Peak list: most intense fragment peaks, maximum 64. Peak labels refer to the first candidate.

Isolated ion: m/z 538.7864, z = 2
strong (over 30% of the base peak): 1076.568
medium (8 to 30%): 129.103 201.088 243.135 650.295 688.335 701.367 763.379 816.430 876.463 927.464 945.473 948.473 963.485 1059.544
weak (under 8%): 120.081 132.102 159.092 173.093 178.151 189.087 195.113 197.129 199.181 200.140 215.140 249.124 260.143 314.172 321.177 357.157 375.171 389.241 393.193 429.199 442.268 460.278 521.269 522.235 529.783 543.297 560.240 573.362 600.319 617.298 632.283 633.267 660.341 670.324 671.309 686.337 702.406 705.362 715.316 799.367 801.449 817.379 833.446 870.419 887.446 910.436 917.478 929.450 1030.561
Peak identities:
389.241	y(3) +ELK
460.278	y(4) +A
573.362	y(5) +I
702.406	y(6) +E
833.446	y(7) +M
948.473	y(8) +D
375.171	b(3) +KDM
617.298	b(5) +EI
688.335	b(6) +A
817.379	b(7) +E
129.103	y(1)-18
442.268	y(4)-18
357.157	b(3)-18
670.324	b(6)-18
671.309	b(6)-17
799.367	b(7)-18
660.341	a(6)
529.783	parent-18^2
1076.568	parent
Likeliest peptide: KDMEIAELK
Reliability: almost certain, 99%
Also possible: none
Formula: C46H81N11O16S
Monoisotopic mass: 1075.5583 Da
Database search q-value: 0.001
Taxon: Homo sapiens
Residues whose order the peaks leave open: L8-K9
Further peaks fit a co-eluting peptide: AEILQESRM [z=2] - b(2) 201.088, b(3) 314.172, y(3) 393.193, y(4) 522.235, y(5) 650.295, y(6) 763.379, y(7) 876.463

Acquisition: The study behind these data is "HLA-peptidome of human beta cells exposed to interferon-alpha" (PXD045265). In terms of species, the sample is from Homo sapiens. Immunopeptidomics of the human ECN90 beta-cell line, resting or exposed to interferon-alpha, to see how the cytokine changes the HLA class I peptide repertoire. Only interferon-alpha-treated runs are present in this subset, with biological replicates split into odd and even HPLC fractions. Conditions of this sample: strain: ECN90 beta-cell line; material: pancreatic beta cells; treatment: interferon-alpha; fraction: odd HPLC fractions pool. Undigested sample; no protease applied. Instrument | Q Exactive HF.